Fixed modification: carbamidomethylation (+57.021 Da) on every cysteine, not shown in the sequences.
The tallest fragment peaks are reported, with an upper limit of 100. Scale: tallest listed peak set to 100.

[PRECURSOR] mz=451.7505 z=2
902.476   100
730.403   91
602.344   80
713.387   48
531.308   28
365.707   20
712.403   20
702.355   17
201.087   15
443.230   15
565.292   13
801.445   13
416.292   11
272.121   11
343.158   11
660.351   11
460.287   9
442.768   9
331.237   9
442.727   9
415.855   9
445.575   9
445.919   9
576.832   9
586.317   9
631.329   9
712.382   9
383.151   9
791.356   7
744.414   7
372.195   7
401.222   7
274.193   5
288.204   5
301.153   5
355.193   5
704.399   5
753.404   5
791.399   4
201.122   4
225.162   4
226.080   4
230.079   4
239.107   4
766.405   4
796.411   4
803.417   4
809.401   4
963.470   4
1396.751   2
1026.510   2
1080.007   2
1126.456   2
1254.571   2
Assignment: TAQAAEALK, probability 0.99
Calculated mass: 901.4869 Da | Precursor error: -0.5 ppm | Share of listed intensity explained: 53% | Bond coverage: 6 of 8 | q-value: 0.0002 | Observed mass: 901.486 Da | Residues the ladder does not order: A7-K9
Assigned peaks: 331.24 = y3 +ALK, 531.31 = y5 +AE, 602.34 = y6 +A, 730.40 = y7 +Q, 365.71 = y7++, 801.45 = y8 +A, 401.22 = y8++, 301.15 = b3 +TAQ, 372.20 = b4 +A, 443.23 = b5 +A, 712.40 = y7-H2O, 713.39 = y7-NH3, 201.09 = AE internal, 272.12 = AAE internal, 343.16 = AAEA internal

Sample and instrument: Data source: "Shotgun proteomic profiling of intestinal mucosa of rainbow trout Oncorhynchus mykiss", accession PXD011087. Source organism: Oncorhynchus mykiss. Conditions of this sample: material: posterior intestinal mucosa; treatment: Yersinia ruckeri biotype 1 (CSF007-82) bath exposure; time: 3 days post exposure; extract: FASP tryptic digest. For digestion, trypsin was used. Instrument for these spectra: TripleTOF 5600.